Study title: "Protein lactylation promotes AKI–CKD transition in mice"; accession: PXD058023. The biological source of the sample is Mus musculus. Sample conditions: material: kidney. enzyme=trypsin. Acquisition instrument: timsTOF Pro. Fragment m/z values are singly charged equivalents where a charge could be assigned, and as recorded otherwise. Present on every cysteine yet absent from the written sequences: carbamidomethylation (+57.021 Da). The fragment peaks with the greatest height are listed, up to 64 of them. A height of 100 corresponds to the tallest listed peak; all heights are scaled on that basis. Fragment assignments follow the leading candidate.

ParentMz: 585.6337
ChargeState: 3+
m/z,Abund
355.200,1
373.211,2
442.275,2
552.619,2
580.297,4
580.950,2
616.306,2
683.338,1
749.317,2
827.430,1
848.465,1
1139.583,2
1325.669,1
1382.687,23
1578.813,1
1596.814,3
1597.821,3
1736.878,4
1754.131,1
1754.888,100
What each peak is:
b3-H2O 355.200
b3 373.211
y4 442.275
b5 616.306
y11-NH3++ 683.338
y13++ 827.430
y7 848.465
y9 1139.583
y10 1325.669
y11 1382.687
y12-H2O 1578.813
y12 1596.814
y12 M+1 1597.821
precursor 1754.888
Candidate peptides:
1. TGK[hydroxyisobutyryl]GWYQYDKPLGR [90%]
PTMs: hydroxyisobutyrylation on K3; Molecular formula: C81H119N21O23; Monoisotopic mass: 1753.8788 Da; Matched intensity: 91%; Bond coverage: 7 of 13; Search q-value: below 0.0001; Protein match: Peroxisomal bifunctional enzyme (Ehhadh, Q9DBM2); Organism: Mus musculus; Neutral mass: 1753.879 Da